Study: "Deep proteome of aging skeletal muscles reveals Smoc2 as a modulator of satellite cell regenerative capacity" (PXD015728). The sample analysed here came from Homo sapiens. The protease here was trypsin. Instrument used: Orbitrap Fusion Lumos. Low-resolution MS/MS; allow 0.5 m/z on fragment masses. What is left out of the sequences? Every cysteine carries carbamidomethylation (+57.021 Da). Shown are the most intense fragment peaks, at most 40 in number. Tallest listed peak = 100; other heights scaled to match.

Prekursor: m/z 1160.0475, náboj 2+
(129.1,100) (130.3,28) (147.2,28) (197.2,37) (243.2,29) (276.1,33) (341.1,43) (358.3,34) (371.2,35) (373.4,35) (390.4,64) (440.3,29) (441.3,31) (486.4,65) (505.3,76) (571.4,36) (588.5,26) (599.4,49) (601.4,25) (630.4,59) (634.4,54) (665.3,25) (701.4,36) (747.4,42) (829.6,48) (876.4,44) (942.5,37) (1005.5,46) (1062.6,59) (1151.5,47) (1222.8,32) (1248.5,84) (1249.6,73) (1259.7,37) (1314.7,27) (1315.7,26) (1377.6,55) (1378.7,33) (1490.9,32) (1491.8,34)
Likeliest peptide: KIEDLTELEGWEELEDNEK (99%)
Chemical formula: C100H155N23O40
Theoretical neutral mass: 2318.0802 Da
Mass error: +0.1 ppm
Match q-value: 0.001
From protein: DNA ligase 3 (LIG3, P49916)
Protein positions: 156-174
Taxon: Homo sapiens
Measured neutral mass: 2318.080 Da
Matched peaks:
- 129.1: y(1)-H2O
- 147.2: y(1)
- 276.1: y(2)
- 371.2: b(3)
- 390.4: y(3)
- 486.4: b(4)
- 505.3: y(4)
- 571.4: a(5)
- 599.4: b(5)
- 634.4: y(5)
- 747.4: y(6)
- 829.6: b(7)
- 876.4: y(7)
- 942.5: b(8)
- 1005.5: y(8)
- 1248.5: y(10)
- 1249.6: y(10) iso1
- 1314.7: b(11)
- 1315.7: b(11) iso1
- 1377.6: y(11)
- 1378.7: y(11) iso1
- 1490.9: y(12)
- 1491.8: y(12) iso1